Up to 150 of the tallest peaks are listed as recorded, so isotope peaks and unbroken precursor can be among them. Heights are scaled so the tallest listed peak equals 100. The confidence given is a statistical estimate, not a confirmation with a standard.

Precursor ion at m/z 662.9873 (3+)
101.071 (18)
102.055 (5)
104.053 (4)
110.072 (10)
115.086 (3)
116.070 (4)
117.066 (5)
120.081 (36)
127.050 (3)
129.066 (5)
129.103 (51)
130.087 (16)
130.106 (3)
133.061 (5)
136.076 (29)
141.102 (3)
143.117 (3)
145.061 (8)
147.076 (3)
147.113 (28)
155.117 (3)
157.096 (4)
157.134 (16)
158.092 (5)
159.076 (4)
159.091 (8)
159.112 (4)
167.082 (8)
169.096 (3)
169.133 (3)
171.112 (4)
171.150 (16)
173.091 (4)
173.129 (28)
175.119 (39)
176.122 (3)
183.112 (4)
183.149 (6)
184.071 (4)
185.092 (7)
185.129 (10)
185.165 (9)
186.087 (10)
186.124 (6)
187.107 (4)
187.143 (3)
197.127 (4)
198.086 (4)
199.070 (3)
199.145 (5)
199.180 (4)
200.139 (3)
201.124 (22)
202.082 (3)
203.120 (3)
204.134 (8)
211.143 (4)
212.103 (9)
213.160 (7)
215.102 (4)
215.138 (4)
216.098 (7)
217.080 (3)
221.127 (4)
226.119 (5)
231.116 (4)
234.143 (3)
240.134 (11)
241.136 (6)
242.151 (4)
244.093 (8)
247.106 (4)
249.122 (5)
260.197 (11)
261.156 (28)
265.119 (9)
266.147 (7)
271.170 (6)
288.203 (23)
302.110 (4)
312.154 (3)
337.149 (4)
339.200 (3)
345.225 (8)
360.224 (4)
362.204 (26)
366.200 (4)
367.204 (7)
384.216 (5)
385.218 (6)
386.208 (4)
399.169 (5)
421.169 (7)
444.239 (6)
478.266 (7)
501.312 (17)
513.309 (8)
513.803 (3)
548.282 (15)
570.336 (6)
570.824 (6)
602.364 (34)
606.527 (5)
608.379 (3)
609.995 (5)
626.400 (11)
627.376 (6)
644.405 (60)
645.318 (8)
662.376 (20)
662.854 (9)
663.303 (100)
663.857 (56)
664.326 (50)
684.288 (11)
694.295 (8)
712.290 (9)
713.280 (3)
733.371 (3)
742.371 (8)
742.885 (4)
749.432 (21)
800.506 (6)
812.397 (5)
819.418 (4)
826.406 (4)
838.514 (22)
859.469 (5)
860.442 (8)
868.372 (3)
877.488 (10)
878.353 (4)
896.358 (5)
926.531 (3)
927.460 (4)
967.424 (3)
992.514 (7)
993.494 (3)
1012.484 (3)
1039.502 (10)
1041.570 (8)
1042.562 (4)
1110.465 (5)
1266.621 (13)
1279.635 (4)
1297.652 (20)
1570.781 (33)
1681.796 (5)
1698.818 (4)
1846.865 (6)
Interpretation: no reliable match

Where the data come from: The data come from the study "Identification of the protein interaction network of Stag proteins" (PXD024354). The sample was obtained from Homo sapiens. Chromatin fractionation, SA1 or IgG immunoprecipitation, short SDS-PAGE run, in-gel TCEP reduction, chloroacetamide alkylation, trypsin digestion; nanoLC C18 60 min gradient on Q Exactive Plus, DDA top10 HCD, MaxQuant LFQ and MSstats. Recorded for this sample: strain: HCT116 RAD21-mAID-mClover OsTIR1; material: chromatin-bound protein immunoprecipitate. Proteins were proteolysed with trypsin. Where isotope peaks gave a fragment's charge, it was converted to its singly charged m/z.